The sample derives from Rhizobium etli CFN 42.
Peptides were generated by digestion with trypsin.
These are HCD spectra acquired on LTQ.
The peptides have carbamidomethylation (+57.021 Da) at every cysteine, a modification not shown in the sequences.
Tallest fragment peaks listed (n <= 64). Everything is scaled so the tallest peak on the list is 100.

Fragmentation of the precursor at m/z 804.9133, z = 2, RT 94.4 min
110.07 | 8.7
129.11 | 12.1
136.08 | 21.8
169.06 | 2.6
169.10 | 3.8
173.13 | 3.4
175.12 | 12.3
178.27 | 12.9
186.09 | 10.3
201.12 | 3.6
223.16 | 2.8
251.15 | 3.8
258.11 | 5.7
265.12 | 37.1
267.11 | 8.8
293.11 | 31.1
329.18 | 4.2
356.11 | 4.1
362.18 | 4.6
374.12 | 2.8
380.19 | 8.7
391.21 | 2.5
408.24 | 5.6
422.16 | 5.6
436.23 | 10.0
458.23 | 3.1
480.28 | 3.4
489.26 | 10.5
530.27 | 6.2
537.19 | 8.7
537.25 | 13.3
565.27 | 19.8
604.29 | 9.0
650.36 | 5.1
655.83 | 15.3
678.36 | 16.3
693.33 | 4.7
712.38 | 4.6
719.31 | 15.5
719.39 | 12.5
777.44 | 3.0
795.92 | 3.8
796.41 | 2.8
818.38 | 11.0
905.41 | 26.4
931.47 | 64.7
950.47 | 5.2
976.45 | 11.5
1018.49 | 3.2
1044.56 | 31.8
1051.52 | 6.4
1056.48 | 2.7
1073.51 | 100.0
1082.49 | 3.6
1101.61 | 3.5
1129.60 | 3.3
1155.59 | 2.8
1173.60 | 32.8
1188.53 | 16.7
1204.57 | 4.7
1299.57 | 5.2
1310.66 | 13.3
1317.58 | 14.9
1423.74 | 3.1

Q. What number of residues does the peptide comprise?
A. Its length is 14 residues.

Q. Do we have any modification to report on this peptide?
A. Nope.

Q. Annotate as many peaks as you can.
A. 175.12: y1; 719.39: y6; 931.47: y8; 1044.56: y9; 1173.60: y10; 1310.66: y11; 655.83: y11++; 1423.74: y12; 712.38: y12++; 186.09: b2; 436.23: b4; 565.27: b5; 678.36: b6; 1155.59: y10-H2O; 169.06: b2-NH3; 408.24: a4; 650.36: a6; 795.92: p-H2O++; 796.41: p-NH3++; 362.18: internal-LHE-H2O; 380.19: internal-LHE; 110.07: imm(H)

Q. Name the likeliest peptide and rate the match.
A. GQLHELPDQLATMR (confidence 0.99)
Probable second peptide in the scan: YEEDPASVDDQWR [z=2] - 293.11: b2; 422.16: b3; 489.26: y3; 537.19: b4; 604.29: y4; 719.31: y5; 818.38: y6; 905.41: y7; 976.45: y8; 1073.51: y9; 1188.53: y10; 1317.58: y11